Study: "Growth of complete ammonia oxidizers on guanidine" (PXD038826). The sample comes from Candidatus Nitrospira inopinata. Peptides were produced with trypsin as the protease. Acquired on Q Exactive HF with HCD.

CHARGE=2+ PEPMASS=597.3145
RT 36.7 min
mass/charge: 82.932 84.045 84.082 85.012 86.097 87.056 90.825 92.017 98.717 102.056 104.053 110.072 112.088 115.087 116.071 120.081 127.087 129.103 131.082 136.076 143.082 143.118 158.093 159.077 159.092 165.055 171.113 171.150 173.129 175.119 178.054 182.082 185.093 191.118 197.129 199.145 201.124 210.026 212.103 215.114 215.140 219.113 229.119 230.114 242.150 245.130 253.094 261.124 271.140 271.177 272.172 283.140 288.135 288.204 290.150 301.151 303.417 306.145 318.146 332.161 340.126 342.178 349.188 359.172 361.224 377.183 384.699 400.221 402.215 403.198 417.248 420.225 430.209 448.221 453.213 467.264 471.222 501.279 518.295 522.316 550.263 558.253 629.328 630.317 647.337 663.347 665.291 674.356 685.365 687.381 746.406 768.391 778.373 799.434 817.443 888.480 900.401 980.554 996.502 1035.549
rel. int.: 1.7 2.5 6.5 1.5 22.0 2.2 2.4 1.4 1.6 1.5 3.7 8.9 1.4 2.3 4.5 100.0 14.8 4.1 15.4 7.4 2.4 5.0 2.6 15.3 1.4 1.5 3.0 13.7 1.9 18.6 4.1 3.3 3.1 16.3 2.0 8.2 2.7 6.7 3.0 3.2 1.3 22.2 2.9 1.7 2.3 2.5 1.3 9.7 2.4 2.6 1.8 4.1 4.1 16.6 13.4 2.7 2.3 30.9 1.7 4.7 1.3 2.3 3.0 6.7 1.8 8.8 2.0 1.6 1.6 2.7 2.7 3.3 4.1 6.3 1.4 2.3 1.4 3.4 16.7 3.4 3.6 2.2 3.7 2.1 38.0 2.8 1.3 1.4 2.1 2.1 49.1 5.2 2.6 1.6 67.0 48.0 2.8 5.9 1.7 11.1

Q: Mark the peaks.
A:
- E-H2O immonium, 84.045
- L/I immonium, 86.097
- E immonium, 102.056
- R-NH3 immonium, 112.088
- int(AA-CO), 115.087
- F immonium, 120.081
- a2, 131.082
- int(AA), 143.082
- int(AV-CO), 143.118
- y1-NH3, 158.093
- b2, 159.077
- int(AV), 171.113
- y1, 175.119
- int(AF-CO), 191.118
- int(VE-CO), 201.124
- int(AF), 219.113
- int(VE), 229.119
- int(AAV), 242.150
- y2-NH3, 271.177
- b3-H2O, 288.135
- y2, 288.204
- int(AFA), 290.150
- b3, 306.145
- a4, 349.188
- b4-H2O, 359.172
- b4, 377.183
- y3-NH3, 400.221
- y3, 417.248
- a5, 420.225
- b5-H2O, 430.209
- b5, 448.221
- y4, 518.295
- y5-H2O, 629.328
- y5-NH3, 630.317
- y5, 647.337
- y6, 746.406
- y7-H2O, 799.434
- y7, 817.443
- y8, 888.480
- y9, 1035.549

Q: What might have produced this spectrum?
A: SAFAAVETELR (confidence 99%)

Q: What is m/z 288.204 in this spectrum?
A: That peak, m/z 288.204, is y2: the last 2 residues (LR), charge 1+.

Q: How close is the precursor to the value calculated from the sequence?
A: Using the theoretical m/z of 597.3117, one obtains an error of +4.7 ppm.